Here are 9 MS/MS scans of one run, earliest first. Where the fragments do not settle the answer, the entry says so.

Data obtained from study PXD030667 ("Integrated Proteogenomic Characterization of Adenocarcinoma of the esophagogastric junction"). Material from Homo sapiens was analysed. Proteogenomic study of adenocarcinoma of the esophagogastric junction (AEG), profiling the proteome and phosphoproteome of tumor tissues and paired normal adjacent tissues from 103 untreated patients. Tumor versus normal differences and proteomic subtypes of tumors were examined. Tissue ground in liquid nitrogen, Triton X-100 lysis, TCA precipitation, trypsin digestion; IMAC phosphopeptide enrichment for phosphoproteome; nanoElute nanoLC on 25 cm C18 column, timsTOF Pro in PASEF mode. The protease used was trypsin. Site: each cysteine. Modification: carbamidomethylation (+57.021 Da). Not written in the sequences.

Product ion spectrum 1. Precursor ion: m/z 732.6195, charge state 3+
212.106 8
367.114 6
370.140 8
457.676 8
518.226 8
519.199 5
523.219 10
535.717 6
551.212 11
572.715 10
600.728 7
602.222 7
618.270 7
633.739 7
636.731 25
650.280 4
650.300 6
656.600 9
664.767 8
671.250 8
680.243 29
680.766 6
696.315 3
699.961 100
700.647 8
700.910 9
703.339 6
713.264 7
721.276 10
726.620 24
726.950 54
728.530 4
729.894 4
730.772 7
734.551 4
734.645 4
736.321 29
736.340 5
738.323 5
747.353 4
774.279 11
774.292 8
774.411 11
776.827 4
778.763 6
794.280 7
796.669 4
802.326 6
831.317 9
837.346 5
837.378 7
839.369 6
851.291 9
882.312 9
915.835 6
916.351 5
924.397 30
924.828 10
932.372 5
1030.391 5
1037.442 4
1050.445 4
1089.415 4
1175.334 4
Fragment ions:
- 212.106: b2-18
- 457.676: b7^2
- 518.226: y10-18^2
- 523.219: b9-98^2
- 636.731: b10^2
- 671.250: b11-18^2
- 680.243: b11^2
- 699.961: precursor-98^3
- 726.620: precursor-18^3
- 726.950: precursor-17^3
- 730.772: b12^2
- 736.321: y7
- 747.353: b6
- 774.292: b13^2
- 802.326: y15-98^2
- 837.378: y8
- 851.291: y15^2
- 882.312: b15^2
- 924.397: y9
Rank 1: TQHKDHS[Phospho]DNESTSSENSGR
Assignment confidence: probable
Alternative assignments: none in contention
Precursor error: -6.6 ppm; Stretches of unproven order: T1-K4, D5-H6, D8-E10, S14-E15, N16-R19

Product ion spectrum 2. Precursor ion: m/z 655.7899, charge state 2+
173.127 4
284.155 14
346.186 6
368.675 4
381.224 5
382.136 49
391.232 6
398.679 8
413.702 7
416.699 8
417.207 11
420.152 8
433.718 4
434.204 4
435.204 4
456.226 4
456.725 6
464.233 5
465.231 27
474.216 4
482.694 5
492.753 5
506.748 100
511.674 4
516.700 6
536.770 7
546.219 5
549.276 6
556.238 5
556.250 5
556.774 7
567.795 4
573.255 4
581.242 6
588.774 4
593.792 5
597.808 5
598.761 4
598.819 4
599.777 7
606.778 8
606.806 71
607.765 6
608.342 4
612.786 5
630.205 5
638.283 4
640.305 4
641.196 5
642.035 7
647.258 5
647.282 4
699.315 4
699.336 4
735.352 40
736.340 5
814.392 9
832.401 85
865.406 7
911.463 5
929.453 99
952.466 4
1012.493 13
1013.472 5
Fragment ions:
- 173.127: a2
- 382.136: b3
- 456.226: y9-18^2
- 464.233: y4
- 465.231: y9^2
- 506.748: y10-98^2
- 606.806: precursor-98^2
- 647.282: precursor-17^2
- 735.352: y7
- 814.392: y8-18
- 832.401: y8
- 929.453: y9
- 1012.493: y10-98
Rank 1: SLT[Phospho]PPPSSTESK
Assignment confidence: probable
Alternative assignments: none in contention
Precursor error: -11.5 ppm; Stretches of unproven order: S1-T3, P6-S8, T9-K12

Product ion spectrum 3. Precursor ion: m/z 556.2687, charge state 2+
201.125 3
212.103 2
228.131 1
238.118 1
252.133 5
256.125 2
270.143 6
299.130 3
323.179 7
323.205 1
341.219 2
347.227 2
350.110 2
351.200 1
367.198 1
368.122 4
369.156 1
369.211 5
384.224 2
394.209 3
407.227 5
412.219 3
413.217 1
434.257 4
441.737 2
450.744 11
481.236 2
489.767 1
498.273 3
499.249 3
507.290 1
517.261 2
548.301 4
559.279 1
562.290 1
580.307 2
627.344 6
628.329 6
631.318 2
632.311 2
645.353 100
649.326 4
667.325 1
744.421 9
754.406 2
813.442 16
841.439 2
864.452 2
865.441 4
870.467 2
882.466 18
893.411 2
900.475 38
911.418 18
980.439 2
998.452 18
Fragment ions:
- 201.125: b2
- 212.103: internal PN
- 270.143: b3-98
- 323.179: y6^2
- 347.227: y3
- 350.110: b3-18
- 368.122: b3
- 369.211: b4-98
- 407.227: y8-98^2
- 412.219: internal PNSL
- 434.257: y4
- 450.744: y9-98^2
- 499.249: internal PNSLS
- 548.301: y5
- 580.307: b6-98
- 627.344: y6-18
- 628.329: y6-17
- 645.353: y6
- 744.421: y7
- 813.442: y8-98
- 893.411: y8-18
- 900.475: y9-98
- 911.418: y8
- 980.439: y9-18
- 998.452: y9
Rank 1: ISS[Phospho]VPNSLSK
Assignment confidence: secure
Alternative assignments: none in contention
Precursor error: -8.4 ppm; Stretches of unproven order: L8-K10

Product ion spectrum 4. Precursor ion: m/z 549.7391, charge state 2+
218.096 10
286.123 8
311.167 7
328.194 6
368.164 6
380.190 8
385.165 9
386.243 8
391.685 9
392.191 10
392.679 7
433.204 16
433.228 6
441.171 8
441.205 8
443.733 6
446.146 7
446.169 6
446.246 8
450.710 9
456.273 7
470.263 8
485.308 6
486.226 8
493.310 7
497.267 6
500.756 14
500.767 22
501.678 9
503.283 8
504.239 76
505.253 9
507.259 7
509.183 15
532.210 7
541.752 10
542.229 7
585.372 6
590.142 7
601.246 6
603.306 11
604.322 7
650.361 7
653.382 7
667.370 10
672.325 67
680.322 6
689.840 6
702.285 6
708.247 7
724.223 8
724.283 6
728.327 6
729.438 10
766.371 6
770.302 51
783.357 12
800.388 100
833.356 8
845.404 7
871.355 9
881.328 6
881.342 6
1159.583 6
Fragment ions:
- 311.167: b3-18
- 433.204: y3
- 441.171: y7-17^2
- 486.226: y4-18
- 497.267: b5-98
- 500.756: precursor-98^2
- 504.239: y4
- 603.306: y5
- 672.325: y6-98
- 770.302: y6
- 800.388: y7-98
- 881.342: y7-17
Rank 1: SLQS[Phospho]VAEER
Assignment confidence: secure
Alternative assignments: none in contention
Precursor error: -10.7 ppm; Stretches of unproven order: S1-Q3, E7-R9

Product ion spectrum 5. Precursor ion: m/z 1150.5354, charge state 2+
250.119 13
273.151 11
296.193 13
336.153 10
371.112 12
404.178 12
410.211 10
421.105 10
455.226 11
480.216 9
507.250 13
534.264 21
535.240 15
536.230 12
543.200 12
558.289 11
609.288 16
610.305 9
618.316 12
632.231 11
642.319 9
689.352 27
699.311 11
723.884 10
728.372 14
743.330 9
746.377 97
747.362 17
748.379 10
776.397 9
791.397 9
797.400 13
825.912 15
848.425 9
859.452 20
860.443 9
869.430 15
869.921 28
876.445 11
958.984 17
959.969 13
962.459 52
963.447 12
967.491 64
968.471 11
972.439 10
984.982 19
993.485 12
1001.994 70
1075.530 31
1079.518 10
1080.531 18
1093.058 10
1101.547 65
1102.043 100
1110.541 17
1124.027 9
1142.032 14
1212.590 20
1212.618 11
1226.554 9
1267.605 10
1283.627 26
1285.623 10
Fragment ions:
- 609.288: b7-98
- 618.316: y5
- 632.231: b6-18
- 642.319: y12^2
- 689.352: y6
- 728.372: y7-18
- 746.377: y7
- 797.400: y15^2
- 825.912: y16^2
- 869.430: y17^2
- 958.984: y19-17^2
- 962.459: y9
- 967.491: y19^2
- 1001.994: y20-98^2
- 1075.530: y10
- 1101.547: precursor-98^2
- 1102.043: precursor-98^2 iso1
- 1142.032: precursor-17^2
- 1212.590: y11
- 1283.627: y12
Rank 1: AQS[Phospho]PVSGPNVAHLTDGATLNDR
Assignment confidence: secure
Alternative assignments: none in contention
Precursor error: -1.4 ppm; Stretches of unproven order: A1-S3, P4-V5, P8-V10, T14-D15, T18-R22

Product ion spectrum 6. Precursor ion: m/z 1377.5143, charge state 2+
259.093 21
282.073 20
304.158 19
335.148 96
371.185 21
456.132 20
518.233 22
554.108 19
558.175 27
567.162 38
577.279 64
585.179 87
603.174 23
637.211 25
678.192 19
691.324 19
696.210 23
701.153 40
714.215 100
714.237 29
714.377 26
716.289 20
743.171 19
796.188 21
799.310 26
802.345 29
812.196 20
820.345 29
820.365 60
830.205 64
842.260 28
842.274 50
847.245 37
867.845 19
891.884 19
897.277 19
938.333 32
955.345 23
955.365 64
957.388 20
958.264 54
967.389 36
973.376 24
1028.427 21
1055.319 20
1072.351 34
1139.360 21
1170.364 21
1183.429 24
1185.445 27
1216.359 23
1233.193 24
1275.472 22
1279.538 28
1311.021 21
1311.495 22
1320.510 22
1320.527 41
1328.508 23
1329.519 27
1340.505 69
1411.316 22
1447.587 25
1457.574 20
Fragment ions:
- 335.148: y2
- 554.108: b5-18
- 577.279: y4
- 691.324: y5
- 701.153: b6
- 802.345: y6-18
- 812.196: b7-18
- 820.365: y6
- 830.205: b7
- 958.264: b8
- 967.389: y7
- 973.376: b9-98
- 1328.508: precursor-98^2
- 1340.505: y10
Rank 1: S[Phospho]SSDDEEQLTELDEEM[Oxidation]ENEICR
Assignment confidence: outside chance
Alternative assignments: SSS[Phospho]DDEEQLTELDEEM[Oxidation]ENEICR (outside chance); SS[Phospho]SDDEEQLTELDEEM[Oxidation]ENEICR (outside chance)

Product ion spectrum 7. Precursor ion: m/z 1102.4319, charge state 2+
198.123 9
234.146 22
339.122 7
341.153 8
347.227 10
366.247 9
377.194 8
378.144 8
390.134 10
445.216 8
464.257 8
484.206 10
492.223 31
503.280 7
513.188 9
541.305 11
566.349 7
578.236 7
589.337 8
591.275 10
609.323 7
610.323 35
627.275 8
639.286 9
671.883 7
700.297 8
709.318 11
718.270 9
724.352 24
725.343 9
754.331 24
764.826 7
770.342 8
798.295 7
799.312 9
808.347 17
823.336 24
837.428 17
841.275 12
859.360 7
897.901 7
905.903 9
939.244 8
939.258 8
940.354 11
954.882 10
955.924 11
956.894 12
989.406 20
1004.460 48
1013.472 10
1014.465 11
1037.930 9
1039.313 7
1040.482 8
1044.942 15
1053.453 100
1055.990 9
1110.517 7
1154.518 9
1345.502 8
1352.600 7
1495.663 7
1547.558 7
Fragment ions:
- 198.123: b2-98
- 234.146: y2
- 347.227: y3
- 492.223: b4
- 541.305: b5-98
- 609.323: y5
- 639.286: b5
- 724.352: y6
- 798.295: b13^2
- 823.336: b7-98
- 837.428: y7
- 905.903: y16-98^2
- 954.882: y16^2
- 989.406: y17-98^2
- 1053.453: precursor-98^2
- 1154.518: y10
- 1547.558: y13-18
Rank 1: KS[Phospho]PVFS[Phospho]DEDSDLDFDISK
Assignment confidence: secure
Alternative assignments: none in contention
Precursor error: -7.0 ppm; Stretches of unproven order: K1-S2, P3-V4, S6-E8, D9-D11, F14-D15, S17-K18

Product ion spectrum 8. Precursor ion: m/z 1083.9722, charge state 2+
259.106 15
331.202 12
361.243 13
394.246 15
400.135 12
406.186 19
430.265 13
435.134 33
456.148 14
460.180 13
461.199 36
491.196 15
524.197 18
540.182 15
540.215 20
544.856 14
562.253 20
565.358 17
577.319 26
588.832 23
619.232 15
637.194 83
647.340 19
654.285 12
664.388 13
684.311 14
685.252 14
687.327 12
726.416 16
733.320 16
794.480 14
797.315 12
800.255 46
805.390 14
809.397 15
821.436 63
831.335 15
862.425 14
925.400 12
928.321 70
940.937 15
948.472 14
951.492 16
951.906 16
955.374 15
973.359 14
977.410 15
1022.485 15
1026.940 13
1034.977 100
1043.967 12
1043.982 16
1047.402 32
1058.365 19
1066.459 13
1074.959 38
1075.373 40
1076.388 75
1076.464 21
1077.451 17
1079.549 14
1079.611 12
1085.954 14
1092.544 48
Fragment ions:
- 361.243: y3
- 461.199: internal PFTD
- 577.319: y5
- 637.194: b5
- 800.255: b6
- 821.436: y7
- 928.321: b7
- 977.410: b8-98
- 1034.977: precursor-98^2
- 1058.365: b8-17
- 1074.959: precursor-18^2
- 1075.373: b8
- 1092.544: y10
Rank 1: [Gln->pyro-Glu]-QRSS[Phospho]DYQFPSSPFTDTLK
Assignment confidence: uncertain
Alternative assignments: [Gln->pyro-Glu]-QRS[Phospho]SDYQFPSSPFTDTLK (outside chance)

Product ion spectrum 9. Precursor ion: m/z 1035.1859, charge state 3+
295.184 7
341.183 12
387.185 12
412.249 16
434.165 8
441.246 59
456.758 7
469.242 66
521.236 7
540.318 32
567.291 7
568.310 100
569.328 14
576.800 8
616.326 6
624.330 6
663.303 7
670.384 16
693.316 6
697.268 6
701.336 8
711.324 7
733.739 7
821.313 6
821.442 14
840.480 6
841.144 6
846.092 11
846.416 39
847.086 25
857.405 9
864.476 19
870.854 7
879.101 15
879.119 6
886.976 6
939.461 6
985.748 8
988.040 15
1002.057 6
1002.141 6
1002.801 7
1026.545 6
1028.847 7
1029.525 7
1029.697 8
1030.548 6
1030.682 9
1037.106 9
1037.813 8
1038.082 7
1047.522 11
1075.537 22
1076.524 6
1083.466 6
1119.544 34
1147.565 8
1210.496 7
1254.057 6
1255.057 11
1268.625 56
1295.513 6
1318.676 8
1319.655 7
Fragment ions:
- 387.185: internal PTTS
- 412.249: y4
- 441.246: a4
- 469.242: b4
- 540.318: y5
- 567.291: y10-18^2
- 568.310: b5
- 624.330: y11-17^2
- 864.476: y16^2
- 1026.545: y20-98^2
- 1029.525: precursor-17^3
- 1075.537: y20^2
- 1268.625: y24^2
Rank 1: [Gln->pyro-Glu]-QPLFVPTTSGPST[Phospho]PPGLVLPHTEFQPAPK
Assignment confidence: outside chance
Alternative assignments: [Gln->pyro-Glu]-QPLFVPTTSGPS[Phospho]TPPGLVLPHTEFQPAPK (outside chance)